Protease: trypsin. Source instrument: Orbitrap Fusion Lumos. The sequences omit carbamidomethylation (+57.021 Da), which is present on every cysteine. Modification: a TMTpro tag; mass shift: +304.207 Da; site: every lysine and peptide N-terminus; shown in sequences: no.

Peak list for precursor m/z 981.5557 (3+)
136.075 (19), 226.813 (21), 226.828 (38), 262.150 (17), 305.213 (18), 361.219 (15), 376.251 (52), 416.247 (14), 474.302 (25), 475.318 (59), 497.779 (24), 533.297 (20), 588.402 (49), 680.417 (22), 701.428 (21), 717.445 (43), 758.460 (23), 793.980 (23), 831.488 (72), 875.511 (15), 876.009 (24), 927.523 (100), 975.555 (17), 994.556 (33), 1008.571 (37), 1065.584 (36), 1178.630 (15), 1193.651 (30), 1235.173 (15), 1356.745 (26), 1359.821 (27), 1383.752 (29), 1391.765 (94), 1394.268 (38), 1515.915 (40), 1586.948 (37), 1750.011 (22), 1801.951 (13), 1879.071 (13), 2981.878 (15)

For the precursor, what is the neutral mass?
Taking the proton mass 1.00728 off the m/z and then multiplying by 3 gives 2941.645 Da.

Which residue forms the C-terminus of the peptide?
R (arginine).

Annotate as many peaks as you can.
262.15 y2
361.22 y3
474.30 y4
701.43 y6
927.52 y8
1359.82 y9
680.42 y9^2
1515.92 y11
758.46 y11^2
1586.95 y12
793.98 y12^2
1750.01 y13
875.51 y13^2
376.25 b1
475.32 b2
588.40 b3
717.45 b4
831.49 b5
994.56 b6
1065.58 b7
1193.65 b8
1008.57 b13^2
1235.17 b17^2
975.56 precursor-H2O^3
136.08 imm. Y
305.21 cleaved tag
876.01 y13^2 iso1

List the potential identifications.
AVIENYAQYAGVKPEQVLVSR
Estimated probability: 0.99
Other candidates: none close

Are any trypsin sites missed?
No missed sites.

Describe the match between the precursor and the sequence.
Taking 981.5580 as the calculated m/z, the error equals -2.4 ppm.

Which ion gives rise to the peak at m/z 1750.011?
At m/z 1750.011 the ion is y13, which denotes the last 13 residues (YAGVKPEQVLVSR), charge 1+.

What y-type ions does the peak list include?
y2, y3, y4, y6, y8, y9, y11, y12 and y13.